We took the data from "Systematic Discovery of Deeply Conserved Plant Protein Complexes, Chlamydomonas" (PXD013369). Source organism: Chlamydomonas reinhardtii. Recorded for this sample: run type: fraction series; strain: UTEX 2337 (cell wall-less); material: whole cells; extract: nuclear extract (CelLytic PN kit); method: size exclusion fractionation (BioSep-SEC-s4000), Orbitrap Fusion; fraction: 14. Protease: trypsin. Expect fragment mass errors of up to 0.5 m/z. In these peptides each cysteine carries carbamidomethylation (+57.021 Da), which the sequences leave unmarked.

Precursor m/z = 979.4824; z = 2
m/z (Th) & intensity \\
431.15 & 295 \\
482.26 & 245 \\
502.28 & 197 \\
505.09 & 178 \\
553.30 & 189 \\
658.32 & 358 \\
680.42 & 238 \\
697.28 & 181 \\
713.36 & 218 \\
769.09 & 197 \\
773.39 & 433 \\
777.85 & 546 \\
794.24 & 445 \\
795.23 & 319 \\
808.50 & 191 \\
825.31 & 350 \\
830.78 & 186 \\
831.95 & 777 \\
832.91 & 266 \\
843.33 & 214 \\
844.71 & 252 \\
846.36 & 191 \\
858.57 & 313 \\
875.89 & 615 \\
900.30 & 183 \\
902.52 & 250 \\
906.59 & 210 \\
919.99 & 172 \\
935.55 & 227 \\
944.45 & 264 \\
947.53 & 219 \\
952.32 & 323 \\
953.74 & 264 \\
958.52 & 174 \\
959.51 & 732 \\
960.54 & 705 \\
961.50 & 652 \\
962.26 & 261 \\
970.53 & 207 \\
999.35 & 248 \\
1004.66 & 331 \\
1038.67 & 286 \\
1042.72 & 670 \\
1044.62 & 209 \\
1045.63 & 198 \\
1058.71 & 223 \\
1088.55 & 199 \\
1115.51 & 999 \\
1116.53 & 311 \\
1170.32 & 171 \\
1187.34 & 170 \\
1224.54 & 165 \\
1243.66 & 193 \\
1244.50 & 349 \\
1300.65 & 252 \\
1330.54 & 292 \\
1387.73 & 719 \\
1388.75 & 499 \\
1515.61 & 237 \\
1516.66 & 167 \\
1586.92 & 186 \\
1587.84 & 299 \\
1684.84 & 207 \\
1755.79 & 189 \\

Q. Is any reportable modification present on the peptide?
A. No, none.

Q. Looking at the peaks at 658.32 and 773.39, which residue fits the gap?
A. For a gap of 115.07, the match is aspartate (D), with residue mass 115.03.

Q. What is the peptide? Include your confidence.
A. AGSGVAGAGSGAGVGEDGVAGVAGK (99%)

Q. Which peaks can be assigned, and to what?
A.
ion	m/z
y5	431.15
b7-H2O	482.26
y6	502.28
b8-H2O	553.30
y8	658.32
b10-H2O	697.28
y9	773.39
y20²⁺	794.24
b12-H2O	825.31
b12	843.33
b13	900.30
y10	902.52
y11	959.51
p-H2O²⁺	970.53
b14	999.35
y12	1058.71
y13	1115.51
y13 iso1	1116.53
y15	1243.66
b17	1300.65
y16	1330.54
y17	1387.73
y17 iso1	1388.75
y19	1515.61
y19 iso1	1516.66
y20	1586.92

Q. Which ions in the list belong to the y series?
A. y5, y6, y8, y9, y10, y11, y12, y13, y15, y16, y17, y19 and y20.

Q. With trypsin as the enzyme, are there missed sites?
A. Zero.

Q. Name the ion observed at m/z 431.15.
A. The peak at m/z 431.15 is y5: the last 5 residues (GVAGK), charge 1+.

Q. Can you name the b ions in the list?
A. b12, b13, b14 and b17.